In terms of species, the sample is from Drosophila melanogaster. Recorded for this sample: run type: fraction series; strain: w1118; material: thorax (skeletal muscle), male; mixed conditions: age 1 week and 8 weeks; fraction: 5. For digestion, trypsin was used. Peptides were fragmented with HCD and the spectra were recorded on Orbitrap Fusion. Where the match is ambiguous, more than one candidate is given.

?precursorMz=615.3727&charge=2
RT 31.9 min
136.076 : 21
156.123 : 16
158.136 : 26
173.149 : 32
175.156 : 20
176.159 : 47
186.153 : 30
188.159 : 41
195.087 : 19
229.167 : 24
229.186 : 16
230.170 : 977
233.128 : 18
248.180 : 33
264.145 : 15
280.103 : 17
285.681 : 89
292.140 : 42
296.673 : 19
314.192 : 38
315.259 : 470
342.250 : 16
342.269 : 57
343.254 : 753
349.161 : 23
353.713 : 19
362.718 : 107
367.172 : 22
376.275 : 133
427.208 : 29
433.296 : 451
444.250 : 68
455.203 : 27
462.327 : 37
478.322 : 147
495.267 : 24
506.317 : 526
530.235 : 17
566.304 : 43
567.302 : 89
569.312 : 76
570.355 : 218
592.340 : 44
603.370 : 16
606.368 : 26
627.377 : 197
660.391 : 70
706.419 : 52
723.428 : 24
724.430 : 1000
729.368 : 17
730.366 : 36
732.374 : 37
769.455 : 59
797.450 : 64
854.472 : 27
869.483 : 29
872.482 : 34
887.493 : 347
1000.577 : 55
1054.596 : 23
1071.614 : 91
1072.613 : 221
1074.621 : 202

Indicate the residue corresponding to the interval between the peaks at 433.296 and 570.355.
Between the peaks lies a gap of 137.059, matching histidine (H), for which the residue mass is 137.059.

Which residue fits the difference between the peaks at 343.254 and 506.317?
gap=163.063; residue=tyrosine (Y); residue mass=163.063

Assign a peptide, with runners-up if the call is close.
(+229.16)-IYPGHGK(+229.16) [very strong]

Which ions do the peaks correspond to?
724.430 [y5], 230.170 [tag ion], 343.254 [b1], 506.317 [b2], 315.259 [a1], 433.296 [y2], 887.493 [y6], 570.355 [y3], 627.377 [y4], 478.322 [a2], 376.275 [y1], 362.718 [y5^2+], 660.391 [b4], 444.250 [y6^2+], 797.450 [b5], 769.455 [a5], 292.140 [internal PGH], 314.192 [y4^2+], 455.203 [internal YPGH], 854.472 [b6], 606.368 [parent-H2O^2+], 349.161 [internal PGHG], 136.076 [Y immonium], 195.087 [internal GH], 603.370 [b3]

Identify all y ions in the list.
y1, y2, y3, y4, y5 and y6.

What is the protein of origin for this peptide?
Large ribosomal subunit protein eL24 (RpL24, Q9VJY6), residues 13 to 19.

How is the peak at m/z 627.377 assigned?
m/z: 627.377 | Ion: y4 | Description: the last 4 residues (GHGK), charge 1+

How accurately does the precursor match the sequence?
A theoretical m/z of 615.3740 puts the error at -2.1 ppm.